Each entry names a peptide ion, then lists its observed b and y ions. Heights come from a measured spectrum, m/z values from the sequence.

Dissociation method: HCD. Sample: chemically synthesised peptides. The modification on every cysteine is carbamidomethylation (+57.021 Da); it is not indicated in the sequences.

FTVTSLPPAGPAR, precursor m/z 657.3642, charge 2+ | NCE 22
(249.123, 3) "b2",(333.190, 3) "y7^2+",(348.192, 1) "b3",(449.239, 5) "b4",(533.306, 2) "y11^2+",
(536.271, 3) "b5",(568.320, 4) "y6",(649.356, 14) "b6",(665.373, 100) "y7",(778.457, 10) "y8",
(865.489, 10) "y9",(966.537, 12) "y10",(1065.605, 3) "y11"

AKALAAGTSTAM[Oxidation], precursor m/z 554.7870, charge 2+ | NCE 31
(166.053, 100) "y1",(200.139, 10) "b2",(237.090, 45) "y2",(271.176, 5) "b3",(338.138, 10) "y3",
(384.261, 11) "b4",(425.170, 8) "y4",(455.298, 13) "b5",(526.218, 2) "y5",(526.335, 16) "b6",
(583.239, 12) "y6",(583.356, 5) "b7",(654.276, 11) "y7",(684.404, 11) "b8",(725.313, 9) "y8",
(771.436, 5) "b9",(872.484, 12) "b10",(909.435, 2) "y10",(943.521, 27) "b11"

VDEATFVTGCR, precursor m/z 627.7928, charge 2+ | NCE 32
(175.119, 9) "y1",(215.103, 65) "b2",(335.150, 4) "y2",(344.145, 36) "b3",(392.171, 31) "y3",
(415.182, 12) "b4",(493.219, 87) "y4",(516.230, 5) "b5",(592.287, 87) "y5",(663.298, 4) "b6",
(739.356, 99) "y6",(840.403, 100) "y7",(911.440, 49) "y8",(1040.483, 32) "y9",(1155.510, 25) "y10"

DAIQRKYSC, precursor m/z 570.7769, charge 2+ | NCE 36
(179.048, 100) "y1",(187.071, 42) "b2",(266.081, 69) "y2",(438.240, 14) "b7^2+",(477.745, 27) "y7^2+",
(481.756, 20) "b8^2+",(513.263, 20) "y8^2+",(712.410, 43) "b6",(713.340, 19) "y5",(841.398, 86) "y6",
(875.473, 22) "b7",(954.483, 41) "y7"

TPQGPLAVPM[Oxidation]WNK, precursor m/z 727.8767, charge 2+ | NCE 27
(147.113, 9) "y1",(199.108, 13) "b2",(261.156, 12) "y2",(327.166, 8) "b3",(384.188, 24) "b4",
(447.235, 11) "y3",(536.286, 12) "y9^2+",(628.826, 14) "y11^2+",(665.362, 9) "b7",(677.353, 56) "y12^2+",
(691.323, 100) "y5",(764.430, 38) "b8",(790.392, 22) "y6",(861.429, 14) "y7",(974.513, 3) "y8",
(1071.566, 36) "y9",(1128.587, 53) "y10",(1194.598, 3) "b11",(1256.646, 11) "y11"

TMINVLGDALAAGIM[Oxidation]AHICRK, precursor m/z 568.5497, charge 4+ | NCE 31
(147.113, 2) "y1",(233.095, 13) "b2",(303.214, 2) "y2",(346.180, 2) "b3",(391.539, 2) "y10^3+",
(460.222, 10) "b4",(463.245, 8) "y3",(466.234, 8) "y7^2+",(522.776, 8) "y8^2+",(551.286, 55) "y9^2+",
(559.291, 27) "b5",(576.329, 9) "y4",(586.805, 74) "y10^2+",(622.324, 100) "y11^2+",(672.375, 6) "b6",
(678.866, 24) "y12^2+",(680.368, 2) "y19^3+",(713.388, 8) "y5",(714.384, 11) "y13^2+",(729.396, 2) "b7",
(771.898, 5) "y14^2+",(784.425, 8) "y6",(800.408, 23) "y15^2+",(844.423, 11) "b8",(856.950, 7) "y16^2+",
(906.485, 2) "y17^2+",(915.460, 19) "b9",(931.460, 6) "y7",(1028.544, 3) "b10",(1101.566, 2) "y9",
(1172.603, 1) "y10"